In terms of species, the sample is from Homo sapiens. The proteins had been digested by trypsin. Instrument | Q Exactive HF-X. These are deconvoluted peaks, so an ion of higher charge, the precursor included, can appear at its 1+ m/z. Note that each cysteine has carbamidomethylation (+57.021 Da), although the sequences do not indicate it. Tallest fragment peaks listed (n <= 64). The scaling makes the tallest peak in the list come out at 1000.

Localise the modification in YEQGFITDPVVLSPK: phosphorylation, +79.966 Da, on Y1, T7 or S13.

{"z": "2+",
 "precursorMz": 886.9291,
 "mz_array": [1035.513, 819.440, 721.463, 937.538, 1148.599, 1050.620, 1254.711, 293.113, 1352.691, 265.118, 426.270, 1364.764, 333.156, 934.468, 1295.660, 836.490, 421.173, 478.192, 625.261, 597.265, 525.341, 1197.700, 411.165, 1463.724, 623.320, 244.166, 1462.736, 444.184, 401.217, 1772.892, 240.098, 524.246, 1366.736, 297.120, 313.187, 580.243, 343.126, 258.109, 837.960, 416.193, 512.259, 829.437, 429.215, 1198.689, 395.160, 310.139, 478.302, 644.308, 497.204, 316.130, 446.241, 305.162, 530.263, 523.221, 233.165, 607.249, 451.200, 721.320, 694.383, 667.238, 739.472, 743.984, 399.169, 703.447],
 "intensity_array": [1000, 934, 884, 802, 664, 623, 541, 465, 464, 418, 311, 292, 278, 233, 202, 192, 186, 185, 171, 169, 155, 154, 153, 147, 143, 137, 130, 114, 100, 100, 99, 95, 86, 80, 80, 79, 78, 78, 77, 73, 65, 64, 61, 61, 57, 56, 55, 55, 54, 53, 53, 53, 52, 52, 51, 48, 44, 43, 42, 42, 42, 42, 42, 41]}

The site of modification is S13; the peptide is YEQGFITDPVVLS(ph)PK. y3 at 411.165, y7 at 819.440 and y8 at 934.468 can be matched with the modification on S13, but not with it on T7. Evidence: y7 at 819.440, y9 at 1035.513 and y10 at 1148.599. Fits S13. Does not fit Y1.

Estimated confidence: 0.99
Peak assignments: 244.17 y2 +PK | 411.17 y3 +S(ph) | 524.25 y4 +L | 623.32 y5 +V | 819.44 y7 +PV | 934.47 y8 +D | 1035.51 y9 +T | 1148.60 y10 +I | 1295.66 y11 +F | 1352.69 y12 +G | 293.11 b2 +YE | 421.17 b3 +Q | 478.19 b4 +G | 625.26 b5 +F | 313.19 y3-H3PO4 | 426.27 y4-H3PO4 | 525.34 y5-H3PO4 | 721.46 y7-H3PO4 | 401.22 y7-H2O 2+ | 836.49 y8-H3PO4 | 937.54 y9-H3PO4 | 1050.62 y10-H3PO4 | 1197.70 y11-H3PO4 | 1254.71 y12-H3PO4 | 1462.74 y13-H2O | 1463.72 y13-NH3 | 607.25 b5-H2O | 721.32 b6-NH3 | 265.12 a2 | 597.27 a5 | 240.10 internal-EQ-H2O | 258.11 internal-EQ | 333.16 internal-QGF | 446.24 internal-QGFI